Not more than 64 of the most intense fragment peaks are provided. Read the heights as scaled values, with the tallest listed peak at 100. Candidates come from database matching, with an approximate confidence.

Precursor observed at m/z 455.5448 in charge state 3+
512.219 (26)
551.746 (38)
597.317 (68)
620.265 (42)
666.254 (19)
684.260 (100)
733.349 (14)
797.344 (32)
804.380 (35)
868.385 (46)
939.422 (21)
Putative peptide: YVYAAIGDPM(ox)PK and an aluminium ion in place of three protons (+23.958 Da), position not fixed by the fragments
Est. probability: 0.40
Close rivals: none in contention
Matched peaks: 551.746 [y10++], 620.265 [y6-CH4SO], 666.254 [y6-H2O], 684.260 [y6], 733.349 [y7-CH4SO], 797.344 [y7], 804.380 [y8-CH4SO], 868.385 [y8], 939.422 [y9]

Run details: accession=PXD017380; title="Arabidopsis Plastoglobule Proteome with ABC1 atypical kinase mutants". Species: Arabidopsis thaliana. Protein cleavage by trypsin. The experiment used Q Exactive as its mass spectrometer.